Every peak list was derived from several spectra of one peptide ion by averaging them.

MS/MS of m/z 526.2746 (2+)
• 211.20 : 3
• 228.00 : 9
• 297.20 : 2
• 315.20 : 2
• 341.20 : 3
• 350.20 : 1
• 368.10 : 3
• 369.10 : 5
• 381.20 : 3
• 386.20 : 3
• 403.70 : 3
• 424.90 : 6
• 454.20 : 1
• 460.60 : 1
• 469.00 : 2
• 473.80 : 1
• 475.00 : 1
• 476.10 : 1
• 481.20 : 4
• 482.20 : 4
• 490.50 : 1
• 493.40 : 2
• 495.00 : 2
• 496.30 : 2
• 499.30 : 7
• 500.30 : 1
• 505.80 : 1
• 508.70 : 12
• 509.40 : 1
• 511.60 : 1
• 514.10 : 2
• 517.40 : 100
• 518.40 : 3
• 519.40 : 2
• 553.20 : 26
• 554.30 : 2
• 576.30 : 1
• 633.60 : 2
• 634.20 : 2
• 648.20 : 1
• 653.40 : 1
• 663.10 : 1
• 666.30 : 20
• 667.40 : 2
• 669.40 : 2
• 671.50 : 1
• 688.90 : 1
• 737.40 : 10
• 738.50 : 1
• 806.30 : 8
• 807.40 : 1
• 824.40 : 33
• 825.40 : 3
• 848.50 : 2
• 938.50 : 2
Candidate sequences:
1) LNSALGDFSK	firm, 99%
PTMs: none
Chemical formula: C46H74N12O16
Monoisotopic mass: 1050.5346 Da
Intensity explained: 78%
Protein match: Signal recognition particle subunit SRP54 (srp54, P21565)
Residues: 10-19
Fragment matches: 517.40 precursor-H2O++, 824.40 y8, 553.20 y5, 666.30 y6, 737.40 y7, 228.00 b2, 806.30 y8-H2O, 499.30 b5, 482.20 b5-NH3, 481.20 b5-H2O, 381.20 y3, 825.40 y8 isotope, 403.70 y8-H2O++, 368.10 b4-H2O, 211.20 b2-NH3, 386.20 b4, 496.30 y4, 554.30 y5 isotope, 315.20 b3, 938.50 y9, 667.40 y6 isotope, 500.30 b5 isotope, 738.50 y7 isotope

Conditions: Derived from Schizosaccharomyces pombe. Fragmentation: CID. Fragment m/z values are accurate only to about 0.5.